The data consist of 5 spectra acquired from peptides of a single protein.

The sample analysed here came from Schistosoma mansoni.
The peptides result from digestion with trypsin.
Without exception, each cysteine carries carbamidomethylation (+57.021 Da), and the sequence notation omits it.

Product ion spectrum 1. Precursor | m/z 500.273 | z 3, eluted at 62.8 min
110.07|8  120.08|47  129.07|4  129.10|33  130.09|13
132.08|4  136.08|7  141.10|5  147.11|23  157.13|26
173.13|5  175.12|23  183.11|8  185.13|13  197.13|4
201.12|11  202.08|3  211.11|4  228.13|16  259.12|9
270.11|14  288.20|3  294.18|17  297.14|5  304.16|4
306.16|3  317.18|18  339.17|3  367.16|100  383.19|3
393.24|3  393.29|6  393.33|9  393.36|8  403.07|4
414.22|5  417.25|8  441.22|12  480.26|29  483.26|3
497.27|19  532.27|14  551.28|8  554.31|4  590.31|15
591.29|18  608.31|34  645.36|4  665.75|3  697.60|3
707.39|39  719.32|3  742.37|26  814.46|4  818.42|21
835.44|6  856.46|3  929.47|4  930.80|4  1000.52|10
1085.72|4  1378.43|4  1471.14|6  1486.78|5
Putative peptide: IAPPGDLQVQWFK (0.99)
Fragment ions: imm. F = 120.08 | y1-H2O = 129.10 | y1-NH3 = 130.09 | y1 = 147.11 | a2 = 157.13 | b2 = 185.13 | internal PGD = 270.11 | y2 = 294.18 | internal PPGD = 367.16 | internal PGDL = 383.19 | internal VQW = 414.22 | y3 = 480.26 | y8++ = 532.27 | b6 = 551.28 | y4-H2O = 590.31 | y4-NH3 = 591.29 | y4 = 608.31 | y5 = 707.39 | y6-NH3 = 818.42 | y6 = 835.44

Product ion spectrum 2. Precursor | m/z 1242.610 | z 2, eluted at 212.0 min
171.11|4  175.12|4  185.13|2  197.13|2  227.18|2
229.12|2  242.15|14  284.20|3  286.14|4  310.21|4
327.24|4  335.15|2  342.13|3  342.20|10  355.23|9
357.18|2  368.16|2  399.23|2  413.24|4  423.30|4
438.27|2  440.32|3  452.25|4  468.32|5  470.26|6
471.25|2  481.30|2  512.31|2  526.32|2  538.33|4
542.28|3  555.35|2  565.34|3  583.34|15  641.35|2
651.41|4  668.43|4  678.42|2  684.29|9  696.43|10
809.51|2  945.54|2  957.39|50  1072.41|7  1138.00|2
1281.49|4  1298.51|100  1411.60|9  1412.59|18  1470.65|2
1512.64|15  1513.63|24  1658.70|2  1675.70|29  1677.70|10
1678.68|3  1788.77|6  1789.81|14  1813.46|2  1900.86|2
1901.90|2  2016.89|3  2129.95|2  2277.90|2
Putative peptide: GLAILDLLYTIPEDSGEYWCR (0.99)
Fragment ions: b2 = 171.11 | y1 = 175.12 | internal LA = 185.13 | internal IL = 227.18 | internal LD = 229.12 | b3 = 242.15 | a4 = 327.24 | y2 = 335.15 | internal PED = 342.13 | internal ILD = 342.20 | b4 = 355.23 | internal AILD = 413.24 | a5 = 440.32 | b5 = 468.32 | b6-H2O = 565.34 | b6 = 583.34 | a7 = 668.43 | b7-H2O = 678.42 | y4 = 684.29 | b7 = 696.43 | b8 = 809.51 | y7 = 957.39 | y8 = 1072.41 | y10-NH3 = 1281.49 | y10 = 1298.51 | y11 = 1411.60 | y12 = 1512.64 | y12 iso1 = 1513.63 | y13-NH3 = 1658.70 | y13 = 1675.70 | y14 = 1788.77 | y15 = 1901.90 | y16 = 2016.89 | y17 = 2129.95

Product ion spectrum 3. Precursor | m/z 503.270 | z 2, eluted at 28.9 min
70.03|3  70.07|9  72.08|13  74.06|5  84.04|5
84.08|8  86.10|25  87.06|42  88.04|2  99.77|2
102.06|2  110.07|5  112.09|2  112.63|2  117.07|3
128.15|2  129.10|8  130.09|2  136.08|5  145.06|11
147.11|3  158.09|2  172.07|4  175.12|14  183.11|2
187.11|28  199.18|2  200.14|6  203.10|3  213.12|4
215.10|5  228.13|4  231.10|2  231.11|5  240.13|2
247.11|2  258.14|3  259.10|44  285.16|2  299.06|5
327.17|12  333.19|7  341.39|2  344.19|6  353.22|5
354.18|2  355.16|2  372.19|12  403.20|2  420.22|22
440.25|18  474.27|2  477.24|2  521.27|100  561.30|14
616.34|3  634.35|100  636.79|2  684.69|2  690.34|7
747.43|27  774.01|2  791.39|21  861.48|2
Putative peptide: SGNLLTSGTR (0.99)
Fragment ions: imm. T = 74.06 | imm. L/I = 86.10 | imm. N = 87.06 | imm. R-NH3 = 112.09 | a2 = 117.07 | b2 = 145.06 | y1-NH3 = 158.09 | internal GN = 172.07 | y1 = 175.12 | internal NL-CO = 200.14 | internal NL = 228.13 | a3 = 231.11 | b3 = 259.10 | internal GNL = 285.16 | y3 = 333.19 | a4 = 344.19 | b4-H2O = 354.18 | b4-NH3 = 355.16 | b4 = 372.19 | y4-NH3 = 403.20 | y4 = 420.22 | y5 = 521.27 | y6-H2O = 616.34 | y6 = 634.35 | y7 = 747.43 | y8 = 861.48

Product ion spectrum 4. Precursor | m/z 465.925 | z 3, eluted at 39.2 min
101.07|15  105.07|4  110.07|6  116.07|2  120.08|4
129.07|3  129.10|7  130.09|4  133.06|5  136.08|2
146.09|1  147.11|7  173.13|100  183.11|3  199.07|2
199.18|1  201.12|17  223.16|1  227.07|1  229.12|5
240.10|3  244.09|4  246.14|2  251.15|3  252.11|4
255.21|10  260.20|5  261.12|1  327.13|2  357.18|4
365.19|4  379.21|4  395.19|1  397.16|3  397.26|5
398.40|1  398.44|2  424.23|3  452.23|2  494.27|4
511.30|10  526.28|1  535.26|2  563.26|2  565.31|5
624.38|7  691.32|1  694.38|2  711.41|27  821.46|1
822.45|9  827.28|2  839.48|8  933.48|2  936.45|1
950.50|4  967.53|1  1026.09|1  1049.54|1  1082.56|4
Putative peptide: SILDQQSINHLK (0.99)
Fragment ions: imm. Q = 101.07 | imm. H = 110.07 | y1-H2O = 129.10 | y1-NH3 = 130.09 | y1 = 147.11 | a2 = 173.13 | b2-H2O = 183.11 | b2 = 201.12 | internal HL-CO = 223.16 | internal LD = 229.12 | internal DQ = 244.09 | internal HL = 251.15 | internal NH = 252.11 | y2 = 260.20 | internal LDQ = 357.18 | internal INH = 365.19 | y3 = 397.26 | internal SINH = 452.23 | y4-NH3 = 494.27 | y4 = 511.30 | y5 = 624.38 | y6-NH3 = 694.38 | y6 = 711.41 | y7-H2O = 821.46 | y7-NH3 = 822.45 | y7 = 839.48 | y8-NH3 = 950.50 | y8 = 967.53 | y9 = 1082.56

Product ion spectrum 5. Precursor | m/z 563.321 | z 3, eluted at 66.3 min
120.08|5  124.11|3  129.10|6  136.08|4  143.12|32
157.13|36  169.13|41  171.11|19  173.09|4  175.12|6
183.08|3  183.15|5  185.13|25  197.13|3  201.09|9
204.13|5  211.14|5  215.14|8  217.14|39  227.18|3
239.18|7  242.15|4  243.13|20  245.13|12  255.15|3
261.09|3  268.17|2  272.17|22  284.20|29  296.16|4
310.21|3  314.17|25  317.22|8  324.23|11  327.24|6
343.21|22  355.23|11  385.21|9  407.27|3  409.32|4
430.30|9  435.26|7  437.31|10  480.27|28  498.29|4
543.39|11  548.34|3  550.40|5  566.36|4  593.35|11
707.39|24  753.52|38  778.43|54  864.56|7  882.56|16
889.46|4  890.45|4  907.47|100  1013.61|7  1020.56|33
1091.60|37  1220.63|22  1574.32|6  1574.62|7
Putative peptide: GLLAIEAIEANLHAPR (0.99)
Fragment ions: a2 = 143.12 | internal LA-CO = 157.13 | b2 = 171.11 | internal EA-CO = 173.09 | y1 = 175.12 | internal EA-H2O = 183.08 | internal LA = 185.13 | internal EA = 201.09 | internal IE-CO = 215.14 | internal LL = 227.18 | internal IE = 243.13 | y2-NH3 = 255.15 | y2 = 272.17 | b3 = 284.20 | internal AIE-H2O = 296.16 | internal AIE = 314.17 | a4 = 327.24 | y3 = 343.21 | b4 = 355.23 | internal AIEA = 385.21 | y4 = 480.27 | y5 = 593.35 | y6 = 707.39 | y7 = 778.43 | y8-H2O = 889.46 | y8-NH3 = 890.45 | y8 = 907.47 | y9 = 1020.56 | y10 = 1091.60 | y11 = 1220.63
Probable second peptide in the scan: LMEPILLLGK, charge 2, m/z 563.85; its peaks: y2 = 204.13 | b2 = 245.13 | y3 = 317.22 | y4 = 430.30 | y5 = 543.39 | y7 = 753.52 | y8 = 882.56 | y9 = 1013.61

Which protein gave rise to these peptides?
Putative titin (G4V6G9).

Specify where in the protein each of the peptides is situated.
IAPPGDLQVQWFK (44-56), SILDQQSINHLK (256-267), GLLAIEAIEANLHAPR (402-417), SGNLLTSGTR (469-478), GLAILDLLYTIPEDSGEYWCR (486-506).

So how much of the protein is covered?
covered=72; length=760 residues; coverage=9%